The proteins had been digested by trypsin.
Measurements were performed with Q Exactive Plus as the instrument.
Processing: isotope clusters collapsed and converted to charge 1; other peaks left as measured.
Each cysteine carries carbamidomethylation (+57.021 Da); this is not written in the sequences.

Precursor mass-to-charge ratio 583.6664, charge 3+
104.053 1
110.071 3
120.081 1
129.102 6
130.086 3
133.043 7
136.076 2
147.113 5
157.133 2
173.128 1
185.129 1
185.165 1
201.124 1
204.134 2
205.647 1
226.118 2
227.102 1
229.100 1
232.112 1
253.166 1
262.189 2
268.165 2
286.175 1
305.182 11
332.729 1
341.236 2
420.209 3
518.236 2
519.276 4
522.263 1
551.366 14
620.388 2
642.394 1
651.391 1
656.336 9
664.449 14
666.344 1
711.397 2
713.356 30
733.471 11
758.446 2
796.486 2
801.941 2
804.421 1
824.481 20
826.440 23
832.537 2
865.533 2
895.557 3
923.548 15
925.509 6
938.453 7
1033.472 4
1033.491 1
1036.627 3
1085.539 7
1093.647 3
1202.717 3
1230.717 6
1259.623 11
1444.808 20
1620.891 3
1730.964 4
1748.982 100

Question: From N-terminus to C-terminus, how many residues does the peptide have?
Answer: 16 amino acid residues.

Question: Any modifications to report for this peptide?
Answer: No reportable modification.

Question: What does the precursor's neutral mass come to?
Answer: Mass (neutral) 1747.977 Da, computed as (m/z − 1.00728) × 3.

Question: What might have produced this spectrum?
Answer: LRAPIICVLGHVDTGK (prob. 0.99)

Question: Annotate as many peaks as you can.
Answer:
110.07  Imm-H
129.10  y1-H2O
130.09  y1-NH3
133.04  Imm-C(cam)
147.11  y1
204.13  y2
253.17  b2-NH3
305.18  y3
332.73  b6++
420.21  y4
519.28  y5
551.37  b5
656.34  y6
664.45  b6
713.36  y7
796.49  a7
801.94  b15++
824.48  b7
826.44  y8
895.56  a8
923.55  b8
925.51  y9
1036.63  b9
1085.54  y10
1093.65  b10
1202.72  a11
1230.72  b11
1444.81  b13
1748.98  p

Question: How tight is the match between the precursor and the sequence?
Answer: Calculated m/z: 583.6662; error: +0.4 ppm.